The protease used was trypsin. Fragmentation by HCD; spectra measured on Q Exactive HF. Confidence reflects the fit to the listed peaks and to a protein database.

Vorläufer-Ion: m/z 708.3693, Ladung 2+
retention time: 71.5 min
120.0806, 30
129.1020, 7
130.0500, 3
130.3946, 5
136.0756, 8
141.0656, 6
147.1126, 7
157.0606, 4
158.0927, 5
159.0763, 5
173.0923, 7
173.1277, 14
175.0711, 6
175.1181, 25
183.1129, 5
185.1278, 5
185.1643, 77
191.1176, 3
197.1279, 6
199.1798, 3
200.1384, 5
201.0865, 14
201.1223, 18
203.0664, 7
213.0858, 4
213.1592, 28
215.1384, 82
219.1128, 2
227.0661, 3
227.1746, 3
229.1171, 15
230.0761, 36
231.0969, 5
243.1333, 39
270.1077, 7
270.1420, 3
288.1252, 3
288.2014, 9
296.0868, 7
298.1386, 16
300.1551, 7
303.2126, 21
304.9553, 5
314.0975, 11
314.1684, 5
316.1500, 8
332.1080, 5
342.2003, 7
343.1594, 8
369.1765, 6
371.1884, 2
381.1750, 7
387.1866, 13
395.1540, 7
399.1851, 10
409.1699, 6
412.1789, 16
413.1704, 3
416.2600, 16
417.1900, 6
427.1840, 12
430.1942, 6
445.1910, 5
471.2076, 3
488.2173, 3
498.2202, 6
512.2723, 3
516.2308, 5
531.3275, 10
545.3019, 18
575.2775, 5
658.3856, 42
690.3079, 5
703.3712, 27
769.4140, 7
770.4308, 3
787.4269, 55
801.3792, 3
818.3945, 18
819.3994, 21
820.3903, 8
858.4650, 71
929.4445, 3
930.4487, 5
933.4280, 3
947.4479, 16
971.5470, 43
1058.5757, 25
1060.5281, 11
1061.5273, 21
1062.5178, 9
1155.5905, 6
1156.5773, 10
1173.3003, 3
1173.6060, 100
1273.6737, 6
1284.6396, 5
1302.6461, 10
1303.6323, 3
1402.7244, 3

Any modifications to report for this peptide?
Yes. Modification entry: deamidation on N3.

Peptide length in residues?
Residue count: 12.

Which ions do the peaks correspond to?
| m/z | ion |
|---|---|
| 158.0927 | y1-NH3 |
| 173.0923 | internal AE-CO |
| 173.1277 | internal SL-CO |
| 175.0711 | internal N[+0.9840]S-CO |
| 175.1181 | y1 |
| 183.1129 | internal SL-H2O |
| 185.1278 | internal LA |
| 201.0865 | internal AE |
| 201.1223 | internal SL |
| 203.0664 | internal N[+0.9840]S |
| 215.1384 | a2 |
| 243.1333 | b2 |
| 288.2014 | y2 |
| 298.1386 | internal N[+0.9840]SL-H2O |
| 314.0975 | internal EN[+0.9840]S-H2O |
| 314.1684 | internal LAE |
| 316.1500 | internal N[+0.9840]SL |
| 332.1080 | internal EN[+0.9840]S |
| 371.1884 | internal LEQ |
| 387.1866 | internal N[+0.9840]SLA |
| 416.2600 | y3 |
| 427.1840 | b4-H2O |
| 445.1910 | b4 |
| 545.3019 | y4 |
| 658.3856 | y5 |
| 769.4140 | y6-H2O |
| 787.4269 | y6 |
| 858.4650 | y7 |
| 971.5470 | y8 |
| 1058.5757 | y9 |
| 1155.5905 | y10-H2O |
| 1156.5773 | y10-NH3 |
| 1173.6060 | y10 |
| 1284.6396 | y11-H2O |
| 1302.6461 | y11 |

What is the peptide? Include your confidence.
LEN[+0.9840]SLAELEQLR
Estimated probability: 99%